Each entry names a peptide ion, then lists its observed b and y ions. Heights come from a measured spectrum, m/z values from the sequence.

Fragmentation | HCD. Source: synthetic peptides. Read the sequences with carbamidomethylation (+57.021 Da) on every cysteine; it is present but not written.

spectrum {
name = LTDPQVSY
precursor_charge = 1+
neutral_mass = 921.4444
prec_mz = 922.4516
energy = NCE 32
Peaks
182.081  4 y1 | 215.139  4 b2 | 269.113  15 y2 | 330.166  35 b3 | 368.182  4 y3 |
427.219  15 b4 | 496.240  12 y4 | 555.277  92 b5 | 593.293  100 y5 | 654.346  85 b6 |
741.378  23 b7
}

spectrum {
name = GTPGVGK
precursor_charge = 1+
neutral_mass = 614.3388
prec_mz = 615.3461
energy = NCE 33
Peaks
147.113  2 y1 | 204.134  19 y2 | 303.203  11 y3 | 313.151  9 b4 | 360.224  8 y4 |
412.219  5 b5 | 457.277  100 y5 | 469.241  2 b6 | 558.325  1 y6
}

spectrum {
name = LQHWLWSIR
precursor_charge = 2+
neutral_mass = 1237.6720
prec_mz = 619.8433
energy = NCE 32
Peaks
175.119  29 y1 | 242.150  14 b2 | 288.203  6 y2 | 375.235  12 y3 | 379.209  32 b3 |
499.272  100 y7++ | 561.314  31 y4 | 563.301  3 y8++ | 565.288  8 b4 | 674.398  58 y5 |
678.372  5 b5 | 860.478  92 y6 | 951.484  1 b7 | 997.537  69 y7 | 1125.595  2 y8
}

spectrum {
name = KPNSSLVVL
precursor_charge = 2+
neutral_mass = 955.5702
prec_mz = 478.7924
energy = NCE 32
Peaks
132.102  29 y1 | 226.155  2 b2 | 231.170  23 y2 | 427.230  2 b4 | 514.262  5 b5 |
627.346  43 b6 | 726.414  100 b7 | 825.483  20 b8
}